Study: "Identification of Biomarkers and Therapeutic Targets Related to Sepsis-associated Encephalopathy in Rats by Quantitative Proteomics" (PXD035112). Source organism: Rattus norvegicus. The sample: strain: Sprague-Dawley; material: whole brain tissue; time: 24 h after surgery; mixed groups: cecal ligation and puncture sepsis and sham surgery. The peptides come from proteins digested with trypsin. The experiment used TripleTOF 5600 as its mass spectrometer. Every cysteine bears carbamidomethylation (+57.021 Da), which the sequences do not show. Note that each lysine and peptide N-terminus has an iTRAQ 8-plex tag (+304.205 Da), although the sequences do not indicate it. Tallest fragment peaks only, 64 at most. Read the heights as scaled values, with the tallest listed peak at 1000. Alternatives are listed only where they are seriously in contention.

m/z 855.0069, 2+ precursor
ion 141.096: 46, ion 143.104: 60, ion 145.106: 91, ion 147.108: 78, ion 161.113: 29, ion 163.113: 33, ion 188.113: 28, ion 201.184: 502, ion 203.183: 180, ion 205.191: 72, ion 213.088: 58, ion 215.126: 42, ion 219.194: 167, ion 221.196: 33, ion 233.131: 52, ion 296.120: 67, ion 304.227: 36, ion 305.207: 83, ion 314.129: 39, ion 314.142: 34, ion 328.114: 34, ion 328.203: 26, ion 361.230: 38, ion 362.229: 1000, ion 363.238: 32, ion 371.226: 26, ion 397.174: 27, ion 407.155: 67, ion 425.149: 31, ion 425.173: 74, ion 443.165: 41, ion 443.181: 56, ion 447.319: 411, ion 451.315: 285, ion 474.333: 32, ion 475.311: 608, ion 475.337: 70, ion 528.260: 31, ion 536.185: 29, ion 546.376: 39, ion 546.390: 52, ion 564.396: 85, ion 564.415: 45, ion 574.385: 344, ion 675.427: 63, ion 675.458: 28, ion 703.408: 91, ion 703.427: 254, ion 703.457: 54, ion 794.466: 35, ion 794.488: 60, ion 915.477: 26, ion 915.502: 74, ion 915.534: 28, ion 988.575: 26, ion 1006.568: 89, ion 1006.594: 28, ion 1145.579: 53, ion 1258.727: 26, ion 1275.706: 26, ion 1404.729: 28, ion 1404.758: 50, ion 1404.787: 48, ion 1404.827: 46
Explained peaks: b1 362.229, a2 447.319, y1 451.315, b2 475.311, a3 546.390, y2 564.396, b3 574.385, y3-H2O 675.427, b4 703.427, y4 794.488, b6 915.502, y6 1006.568, b8 1145.579
Call: GIVEPDTEIK 99%
Modified residues: only the fixed ones
Error: +7.3 ppm
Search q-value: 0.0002
Observed mass: 1707.999 Da